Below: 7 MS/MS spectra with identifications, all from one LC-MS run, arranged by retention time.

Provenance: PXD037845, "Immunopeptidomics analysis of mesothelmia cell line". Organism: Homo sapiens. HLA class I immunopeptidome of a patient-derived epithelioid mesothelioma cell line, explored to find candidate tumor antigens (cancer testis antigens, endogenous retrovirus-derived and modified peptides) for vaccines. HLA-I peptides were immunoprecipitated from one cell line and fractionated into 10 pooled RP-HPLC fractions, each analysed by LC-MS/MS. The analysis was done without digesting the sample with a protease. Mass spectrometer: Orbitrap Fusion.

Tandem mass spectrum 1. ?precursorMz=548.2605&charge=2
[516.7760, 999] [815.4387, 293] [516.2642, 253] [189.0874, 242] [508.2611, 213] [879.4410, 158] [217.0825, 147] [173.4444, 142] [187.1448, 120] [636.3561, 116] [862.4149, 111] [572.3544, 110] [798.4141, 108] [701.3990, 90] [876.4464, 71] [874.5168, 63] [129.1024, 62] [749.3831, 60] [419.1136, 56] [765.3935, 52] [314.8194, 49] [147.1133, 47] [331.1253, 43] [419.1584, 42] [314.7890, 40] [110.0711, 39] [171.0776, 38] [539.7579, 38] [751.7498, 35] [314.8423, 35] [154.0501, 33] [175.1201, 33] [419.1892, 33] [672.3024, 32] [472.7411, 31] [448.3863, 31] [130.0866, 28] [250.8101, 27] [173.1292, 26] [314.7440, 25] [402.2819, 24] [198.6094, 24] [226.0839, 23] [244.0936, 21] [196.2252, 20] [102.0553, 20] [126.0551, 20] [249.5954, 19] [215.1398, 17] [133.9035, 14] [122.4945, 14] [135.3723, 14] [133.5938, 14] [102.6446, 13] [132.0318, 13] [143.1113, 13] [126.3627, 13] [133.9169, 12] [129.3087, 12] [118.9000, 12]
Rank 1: SENESM[Oxidation]RKV
Confidence: 99%
Molecular formula: C42H74N14O18S; Matched intensity: 37%
Annotation:
[516.7760, 999][n/a] [815.4387, 293][y7-CH4SO] [516.2642, 253][parent-CH4SO²⁺] [189.0874, 242][a2] [508.2611, 213][n/a] [879.4410, 158][y7] [217.0825, 147][b2] [173.4444, 142][n/a] [187.1448, 120][n/a] [636.3561, 116][y5] [862.4149, 111][y7-NH3] [572.3544, 110][y5-CH4SO] [798.4141, 108][n/a] [701.3990, 90][y6-CH4SO] [876.4464, 71][n/a] [874.5168, 63][n/a] [129.1024, 62][n/a] [749.3831, 60][n/a] [419.1136, 56][n/a] [765.3935, 52][y6] [314.8194, 49][n/a] [147.1133, 47][n/a] [331.1253, 43][b3] [419.1584, 42][n/a] [314.7890, 40][n/a] [110.0711, 39][n/a] [171.0776, 38][n/a] [539.7579, 38][n/a] [751.7498, 35][n/a] [314.8423, 35][n/a] [154.0501, 33][n/a] [175.1201, 33][n/a] [419.1892, 33][n/a] [672.3024, 32][n/a] [472.7411, 31][n/a] [448.3863, 31][n/a] [130.0866, 28][n/a] [250.8101, 27][n/a] [173.1292, 26][n/a] [314.7440, 25][n/a] [402.2819, 24][y3] [198.6094, 24][n/a] [226.0839, 23][n/a] [244.0936, 21][n/a] [196.2252, 20][n/a] [102.0553, 20][imm E] [126.0551, 20][n/a] [249.5954, 19][n/a] [215.1398, 17][n/a] [133.9035, 14][n/a] [122.4945, 14][n/a] [135.3723, 14][n/a] [133.5938, 14][n/a] [102.6446, 13][n/a] [132.0318, 13][n/a] [143.1113, 13][n/a] [126.3627, 13][n/a] [133.9169, 12][n/a] [129.3087, 12][n/a] [118.9000, 12][n/a]

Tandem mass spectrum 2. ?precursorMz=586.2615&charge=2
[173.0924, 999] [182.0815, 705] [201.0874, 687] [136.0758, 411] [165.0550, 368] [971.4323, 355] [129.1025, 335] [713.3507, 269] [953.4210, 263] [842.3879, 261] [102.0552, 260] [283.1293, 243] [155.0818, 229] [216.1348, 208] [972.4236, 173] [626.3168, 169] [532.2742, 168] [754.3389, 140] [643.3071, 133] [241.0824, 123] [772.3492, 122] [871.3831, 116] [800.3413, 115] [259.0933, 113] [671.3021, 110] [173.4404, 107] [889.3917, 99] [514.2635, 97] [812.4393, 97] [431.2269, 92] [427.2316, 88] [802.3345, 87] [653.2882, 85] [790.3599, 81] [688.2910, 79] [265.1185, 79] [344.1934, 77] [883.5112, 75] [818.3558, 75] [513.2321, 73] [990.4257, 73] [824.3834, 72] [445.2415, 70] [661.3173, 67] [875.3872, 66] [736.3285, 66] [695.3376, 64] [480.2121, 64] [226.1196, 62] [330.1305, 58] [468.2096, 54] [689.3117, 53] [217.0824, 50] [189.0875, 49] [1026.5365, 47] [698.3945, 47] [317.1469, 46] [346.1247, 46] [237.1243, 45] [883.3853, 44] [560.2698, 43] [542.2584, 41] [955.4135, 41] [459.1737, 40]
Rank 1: AEEESKGSATY
Confidence: 99%
Molecular formula: C48H74N12O22; Matched intensity: 66%
Annotation:
[173.0924, 999][a2] [182.0815, 705][y1] [201.0874, 687][b2] [136.0758, 411][imm Y] [165.0550, 368][n/a] [971.4323, 355][y9] [129.1025, 335][n/a] [713.3507, 269][y7] [953.4210, 263][y9-H2O] [842.3879, 261][y8] [102.0552, 260][imm E] [283.1293, 243][y2] [155.0818, 229][n/a] [216.1348, 208][internal SK] [972.4236, 173][b10-H2O] [626.3168, 169][y6] [532.2742, 168][n/a] [754.3389, 140][n/a] [643.3071, 133][n/a] [241.0824, 123][internal EE-H2O] [772.3492, 122][n/a] [871.3831, 116][b9-H2O] [800.3413, 115][b8-H2O] [259.0933, 113][internal EE] [671.3021, 110][n/a] [173.4404, 107][n/a] [889.3917, 99][b9] [514.2635, 97][n/a] [812.4393, 97][n/a] [431.2269, 92][n/a] [427.2316, 88][n/a] [802.3345, 87][n/a] [653.2882, 85][n/a] [790.3599, 81][a8] [688.2910, 79][n/a] [265.1185, 79][y2-H2O] [344.1934, 77][internal KGSA] [883.5112, 75][n/a] [818.3558, 75][b8] [513.2321, 73][n/a] [990.4257, 73][n/a] [824.3834, 72][y8-H2O] [445.2415, 70][n/a] [661.3173, 67][n/a] [875.3872, 66][n/a] [736.3285, 66][n/a] [695.3376, 64][y7-H2O] [480.2121, 64][y5-H2O] [226.1196, 62][n/a] [330.1305, 58][b3] [468.2096, 54][n/a] [689.3117, 53][n/a] [217.0824, 50][internal ES] [189.0875, 49][internal ES-CO] [1026.5365, 47][n/a] [698.3945, 47][n/a] [317.1469, 46][internal GSAT] [346.1247, 46][internal EES] [237.1243, 45][n/a] [883.3853, 44][n/a] [560.2698, 43][n/a] [542.2584, 41][n/a] [955.4135, 41][n/a] [459.1737, 40][b4]

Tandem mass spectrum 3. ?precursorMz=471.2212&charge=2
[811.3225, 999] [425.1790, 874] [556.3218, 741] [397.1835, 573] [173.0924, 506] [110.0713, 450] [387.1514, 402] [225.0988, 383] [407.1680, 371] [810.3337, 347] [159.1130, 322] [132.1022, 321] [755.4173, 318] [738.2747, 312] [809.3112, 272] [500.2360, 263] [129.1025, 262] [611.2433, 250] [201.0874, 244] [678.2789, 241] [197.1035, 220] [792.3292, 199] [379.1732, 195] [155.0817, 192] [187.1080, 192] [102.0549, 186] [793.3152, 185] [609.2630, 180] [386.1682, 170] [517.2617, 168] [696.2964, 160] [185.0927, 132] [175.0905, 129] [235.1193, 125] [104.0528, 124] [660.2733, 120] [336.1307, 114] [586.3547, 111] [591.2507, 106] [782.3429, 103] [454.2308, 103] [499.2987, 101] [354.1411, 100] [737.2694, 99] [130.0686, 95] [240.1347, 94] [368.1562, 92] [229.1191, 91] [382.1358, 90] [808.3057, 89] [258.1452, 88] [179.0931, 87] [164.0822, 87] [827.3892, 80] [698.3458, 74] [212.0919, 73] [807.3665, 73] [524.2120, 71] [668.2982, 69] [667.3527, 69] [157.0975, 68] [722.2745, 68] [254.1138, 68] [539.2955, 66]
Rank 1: AESHPSSNL
Confidence: 99%
Molecular formula: C38H60N12O16; Matched intensity: 44%
Annotation:
[811.3225, 999][n/a] [425.1790, 874][b4] [556.3218, 741][n/a] [397.1835, 573][a4] [173.0924, 506][a2] [110.0713, 450][imm H] [387.1514, 402][n/a] [225.0988, 383][n/a] [407.1680, 371][b4-H2O] [810.3337, 347][b8] [159.1130, 322][n/a] [132.1022, 321][y1] [755.4173, 318][n/a] [738.2747, 312][n/a] [809.3112, 272][n/a] [500.2360, 263][y5-NH3] [129.1025, 262][n/a] [611.2433, 250][n/a] [201.0874, 244][b2] [678.2789, 241][b7-H2O] [197.1035, 220][n/a] [792.3292, 199][b8-H2O] [379.1732, 195][n/a] [155.0817, 192][n/a] [187.1080, 192][n/a] [102.0549, 186][imm E] [793.3152, 185][b8-NH3] [609.2630, 180][b6] [386.1682, 170][internal PSSN] [517.2617, 168][y5] [696.2964, 160][b7] [185.0927, 132][n/a] [175.0905, 129][n/a] [235.1193, 125][n/a] [104.0528, 124][n/a] [660.2733, 120][n/a] [336.1307, 114][internal ESH-H2O] [586.3547, 111][n/a] [591.2507, 106][b6-H2O] [782.3429, 103][a8] [454.2308, 103][n/a] [499.2987, 101][n/a] [354.1411, 100][internal ESH] [737.2694, 99][n/a] [130.0686, 95][n/a] [240.1347, 94][n/a] [368.1562, 92][n/a] [229.1191, 91][y2-NH3] [382.1358, 90][n/a] [808.3057, 89][n/a] [258.1452, 88][n/a] [179.0931, 87][n/a] [164.0822, 87][n/a] [827.3892, 80][n/a] [698.3458, 74][n/a] [212.0919, 73][n/a] [807.3665, 73][n/a] [524.2120, 71][n/a] [668.2982, 69][a7] [667.3527, 69][n/a] [157.0975, 68][n/a] [722.2745, 68][n/a] [254.1138, 68][n/a] [539.2955, 66][n/a]

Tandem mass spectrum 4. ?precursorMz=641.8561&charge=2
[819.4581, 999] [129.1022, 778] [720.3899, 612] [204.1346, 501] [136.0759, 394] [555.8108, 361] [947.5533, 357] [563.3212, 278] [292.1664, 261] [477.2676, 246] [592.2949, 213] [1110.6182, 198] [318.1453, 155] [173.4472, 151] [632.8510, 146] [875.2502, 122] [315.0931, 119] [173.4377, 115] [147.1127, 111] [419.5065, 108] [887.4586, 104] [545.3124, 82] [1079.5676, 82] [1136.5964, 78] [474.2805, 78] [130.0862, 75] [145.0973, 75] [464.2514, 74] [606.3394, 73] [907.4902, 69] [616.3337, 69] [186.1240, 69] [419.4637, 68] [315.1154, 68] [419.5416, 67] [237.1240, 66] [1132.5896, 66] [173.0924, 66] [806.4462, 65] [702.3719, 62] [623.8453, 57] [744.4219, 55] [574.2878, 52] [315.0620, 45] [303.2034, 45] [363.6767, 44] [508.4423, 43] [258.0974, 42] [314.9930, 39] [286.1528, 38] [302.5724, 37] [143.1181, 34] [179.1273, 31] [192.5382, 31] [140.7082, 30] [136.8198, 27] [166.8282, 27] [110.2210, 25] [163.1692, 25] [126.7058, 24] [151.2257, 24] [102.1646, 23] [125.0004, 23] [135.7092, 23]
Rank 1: ATYKVKDSSVGK
Confidence: 99%
Molecular formula: C56H95N15O19; Matched intensity: 77%
Annotation:
[819.4581, 999][y8] [129.1022, 778][y1-H2O] [720.3899, 612][y7] [204.1346, 501][y2] [136.0759, 394][imm Y] [555.8108, 361][y10²⁺] [947.5533, 357][y9] [563.3212, 278][b5] [292.1664, 261][internal YK] [477.2676, 246][y5] [592.2949, 213][y6] [1110.6182, 198][y10] [318.1453, 155][b3-H2O] [173.4472, 151][n/a] [632.8510, 146][parent-H2O²⁺] [875.2502, 122][n/a] [315.0931, 119][n/a] [173.4377, 115][n/a] [147.1127, 111][y1] [419.5065, 108][n/a] [887.4586, 104][n/a] [545.3124, 82][b5-H2O] [1079.5676, 82][b10] [1136.5964, 78][b11] [474.2805, 78][y9²⁺] [130.0862, 75][y1-NH3] [145.0973, 75][a2] [464.2514, 74][b4] [606.3394, 73][y11²⁺] [907.4902, 69][n/a] [616.3337, 69][n/a] [186.1240, 69][y2-H2O] [419.4637, 68][n/a] [315.1154, 68][n/a] [419.5416, 67][n/a] [237.1240, 66][n/a] [1132.5896, 66][n/a] [173.0924, 66][b2] [806.4462, 65][b7] [702.3719, 62][n/a] [623.8453, 57][n/a] [744.4219, 55][n/a] [574.2878, 52][y6-H2O] [315.0620, 45][n/a] [303.2034, 45][y3] [363.6767, 44][n/a] [508.4423, 43][n/a] [258.0974, 42][n/a] [314.9930, 39][n/a] [286.1528, 38][n/a] [302.5724, 37][n/a] [143.1181, 34][n/a] [179.1273, 31][n/a] [192.5382, 31][n/a] [140.7082, 30][n/a] [136.8198, 27][n/a] [166.8282, 27][n/a] [110.2210, 25][n/a] [163.1692, 25][n/a] [126.7058, 24][n/a] [151.2257, 24][n/a] [102.1646, 23][n/a] [125.0004, 23][n/a] [135.7092, 23][n/a]

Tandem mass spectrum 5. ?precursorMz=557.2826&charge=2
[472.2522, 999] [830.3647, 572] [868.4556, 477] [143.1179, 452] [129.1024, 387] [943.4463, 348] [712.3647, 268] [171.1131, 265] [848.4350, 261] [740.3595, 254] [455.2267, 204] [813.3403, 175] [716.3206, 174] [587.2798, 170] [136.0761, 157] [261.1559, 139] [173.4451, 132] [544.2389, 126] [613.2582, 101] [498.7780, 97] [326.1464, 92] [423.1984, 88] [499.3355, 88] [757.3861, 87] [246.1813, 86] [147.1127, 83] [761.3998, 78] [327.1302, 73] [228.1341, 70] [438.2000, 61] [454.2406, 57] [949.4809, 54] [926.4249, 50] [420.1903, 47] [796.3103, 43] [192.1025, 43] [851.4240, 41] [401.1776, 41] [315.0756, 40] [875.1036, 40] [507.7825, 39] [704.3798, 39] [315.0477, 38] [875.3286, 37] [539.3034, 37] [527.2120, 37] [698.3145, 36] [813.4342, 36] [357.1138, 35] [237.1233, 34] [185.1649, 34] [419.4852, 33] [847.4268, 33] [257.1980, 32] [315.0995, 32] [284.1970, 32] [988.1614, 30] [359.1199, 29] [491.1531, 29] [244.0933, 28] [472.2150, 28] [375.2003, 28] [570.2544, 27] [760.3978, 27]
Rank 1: AVINEDPNNK
Confidence: 99%
Molecular formula: C46H76N14O18; Matched intensity: 58%
Annotation:
[472.2522, 999][y4] [830.3647, 572][y7] [868.4556, 477][n/a] [143.1179, 452][a2] [129.1024, 387][y1-H2O] [943.4463, 348][y8] [712.3647, 268][n/a] [171.1131, 265][b2] [848.4350, 261][n/a] [740.3595, 254][n/a] [455.2267, 204][y4-NH3] [813.3403, 175][y7-NH3] [716.3206, 174][y6] [587.2798, 170][y5] [136.0761, 157][n/a] [261.1559, 139][y2] [173.4451, 132][n/a] [544.2389, 126][n/a] [613.2582, 101][n/a] [498.7780, 97][n/a] [326.1464, 92][internal PNN] [423.1984, 88][n/a] [499.3355, 88][n/a] [757.3861, 87][n/a] [246.1813, 86][n/a] [147.1127, 83][y1] [761.3998, 78][n/a] [327.1302, 73][internal DPN] [228.1341, 70][internal IN] [438.2000, 61][n/a] [454.2406, 57][y4-H2O] [949.4809, 54][n/a] [926.4249, 50][y8-NH3] [420.1903, 47][n/a] [796.3103, 43][n/a] [192.1025, 43][n/a] [851.4240, 41][n/a] [401.1776, 41][n/a] [315.0756, 40][n/a] [875.1036, 40][n/a] [507.7825, 39][n/a] [704.3798, 39][n/a] [315.0477, 38][n/a] [875.3286, 37][n/a] [539.3034, 37][n/a] [527.2120, 37][n/a] [698.3145, 36][y6-H2O] [813.4342, 36][n/a] [357.1138, 35][n/a] [237.1233, 34][n/a] [185.1649, 34][n/a] [419.4852, 33][n/a] [847.4268, 33][n/a] [257.1980, 32][n/a] [315.0995, 32][n/a] [284.1970, 32][b3] [988.1614, 30][n/a] [359.1199, 29][internal NED] [491.1531, 29][n/a] [244.0933, 28][internal NE] [472.2150, 28][n/a] [375.2003, 28][y3] [570.2544, 27][y5-NH3] [760.3978, 27][n/a]

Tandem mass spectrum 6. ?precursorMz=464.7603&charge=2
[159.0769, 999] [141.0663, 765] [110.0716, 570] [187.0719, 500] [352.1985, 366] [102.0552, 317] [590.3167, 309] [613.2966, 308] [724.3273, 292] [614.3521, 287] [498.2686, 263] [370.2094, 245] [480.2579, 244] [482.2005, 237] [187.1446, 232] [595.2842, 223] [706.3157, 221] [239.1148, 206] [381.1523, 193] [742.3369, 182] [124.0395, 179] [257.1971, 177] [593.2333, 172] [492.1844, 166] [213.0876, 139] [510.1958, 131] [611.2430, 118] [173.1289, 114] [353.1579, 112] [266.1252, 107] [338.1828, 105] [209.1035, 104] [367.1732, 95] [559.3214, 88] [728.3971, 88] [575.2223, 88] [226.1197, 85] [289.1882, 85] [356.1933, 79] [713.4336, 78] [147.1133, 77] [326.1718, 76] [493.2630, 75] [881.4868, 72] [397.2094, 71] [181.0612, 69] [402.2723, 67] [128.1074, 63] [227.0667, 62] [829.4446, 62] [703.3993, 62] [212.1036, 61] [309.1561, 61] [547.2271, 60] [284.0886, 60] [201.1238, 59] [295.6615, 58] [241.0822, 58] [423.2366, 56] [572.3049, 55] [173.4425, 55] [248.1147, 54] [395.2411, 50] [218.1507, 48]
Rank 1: VTNPDIAAK
Confidence: 90%
Molecular formula: C40H69N11O14; Matched intensity: 8%
Annotation:
[159.0769, 999][n/a] [141.0663, 765][n/a] [110.0716, 570][n/a] [187.0719, 500][n/a] [352.1985, 366][n/a] [102.0552, 317][n/a] [590.3167, 309][n/a] [613.2966, 308][n/a] [724.3273, 292][n/a] [614.3521, 287][y6] [498.2686, 263][n/a] [370.2094, 245][n/a] [480.2579, 244][n/a] [482.2005, 237][n/a] [187.1446, 232][n/a] [595.2842, 223][n/a] [706.3157, 221][n/a] [239.1148, 206][n/a] [381.1523, 193][n/a] [742.3369, 182][n/a] [124.0395, 179][n/a] [257.1971, 177][n/a] [593.2333, 172][n/a] [492.1844, 166][n/a] [213.0876, 139][n/a] [510.1958, 131][n/a] [611.2430, 118][n/a] [173.1289, 114][a2] [353.1579, 112][n/a] [266.1252, 107][n/a] [338.1828, 105][n/a] [209.1035, 104][n/a] [367.1732, 95][n/a] [559.3214, 88][n/a] [728.3971, 88][y7] [575.2223, 88][n/a] [226.1197, 85][n/a] [289.1882, 85][y3] [356.1933, 79][n/a] [713.4336, 78][n/a] [147.1133, 77][y1] [326.1718, 76][n/a] [493.2630, 75][n/a] [881.4868, 72][n/a] [397.2094, 71][n/a] [181.0612, 69][n/a] [402.2723, 67][y4] [128.1074, 63][n/a] [227.0667, 62][n/a] [829.4446, 62][y8] [703.3993, 62][n/a] [212.1036, 61][n/a] [309.1561, 61][n/a] [547.2271, 60][n/a] [284.0886, 60][n/a] [201.1238, 59][b2] [295.6615, 58][n/a] [241.0822, 58][n/a] [423.2366, 56][n/a] [572.3049, 55][n/a] [173.4425, 55][n/a] [248.1147, 54][n/a] [395.2411, 50][n/a] [218.1507, 48][y2]

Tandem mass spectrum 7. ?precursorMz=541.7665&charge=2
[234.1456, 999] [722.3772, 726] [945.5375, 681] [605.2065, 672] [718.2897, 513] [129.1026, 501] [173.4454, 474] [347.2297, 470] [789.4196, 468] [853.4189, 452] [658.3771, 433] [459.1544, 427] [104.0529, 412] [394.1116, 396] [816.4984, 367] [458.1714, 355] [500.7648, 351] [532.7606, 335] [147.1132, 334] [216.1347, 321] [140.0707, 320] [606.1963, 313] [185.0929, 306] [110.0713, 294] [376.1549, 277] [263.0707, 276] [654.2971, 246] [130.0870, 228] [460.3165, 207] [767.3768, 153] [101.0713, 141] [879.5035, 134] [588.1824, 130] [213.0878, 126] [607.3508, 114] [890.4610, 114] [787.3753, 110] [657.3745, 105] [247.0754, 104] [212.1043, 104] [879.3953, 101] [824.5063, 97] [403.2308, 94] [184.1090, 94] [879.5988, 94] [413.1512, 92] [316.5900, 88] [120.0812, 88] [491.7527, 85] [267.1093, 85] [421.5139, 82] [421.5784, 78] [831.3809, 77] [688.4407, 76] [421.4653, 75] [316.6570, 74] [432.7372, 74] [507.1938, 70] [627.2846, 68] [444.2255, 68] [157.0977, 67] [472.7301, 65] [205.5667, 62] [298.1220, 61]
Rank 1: QTMDM[Oxidation]IISK
Confidence: 99%
Molecular formula: C44H79N11O16S2; Matched intensity: 64%
Annotation:
[234.1456, 999][y2] [722.3772, 726][y6] [945.5375, 681][n/a] [605.2065, 672][b5-H2O] [718.2897, 513][b6-H2O] [129.1026, 501][y1-H2O] [173.4454, 474][n/a] [347.2297, 470][y3] [789.4196, 468][y7-CH4SO] [853.4189, 452][y7] [658.3771, 433][y6-CH4SO] [459.1544, 427][b4-NH3] [104.0529, 412][imm M] [394.1116, 396][internal MDM[Oxidation]] [816.4984, 367][n/a] [458.1714, 355][b4-H2O] [500.7648, 351][n/a] [532.7606, 335][parent-H2O²⁺] [147.1132, 334][y1] [216.1347, 321][y2-H2O] [140.0707, 320][n/a] [606.1963, 313][b5-NH3] [185.0929, 306][n/a] [110.0713, 294][n/a] [376.1549, 277][internal DM[Oxidation]I] [263.0707, 276][internal DM[Oxidation]] [654.2971, 246][n/a] [130.0870, 228][y1-NH3] [460.3165, 207][y4] [767.3768, 153][n/a] [101.0713, 141][a1] [879.5035, 134][n/a] [588.1824, 130][n/a] [213.0878, 126][b2-NH3] [607.3508, 114][y5] [890.4610, 114][n/a] [787.3753, 110][n/a] [657.3745, 105][n/a] [247.0754, 104][internal MD] [212.1043, 104][b2-H2O] [879.3953, 101][n/a] [824.5063, 97][n/a] [403.2308, 94][n/a] [184.1090, 94][n/a] [879.5988, 94][n/a] [413.1512, 92][n/a] [316.5900, 88][n/a] [120.0812, 88][n/a] [491.7527, 85][n/a] [267.1093, 85][n/a] [421.5139, 82][n/a] [421.5784, 78][n/a] [831.3809, 77][b7-H2O] [688.4407, 76][n/a] [421.4653, 75][n/a] [316.6570, 74][n/a] [432.7372, 74][n/a] [507.1938, 70][internal MDM[Oxidation]I] [627.2846, 68][n/a] [444.2255, 68][n/a] [157.0977, 67][n/a] [472.7301, 65][n/a] [205.5667, 62][n/a] [298.1220, 61][n/a]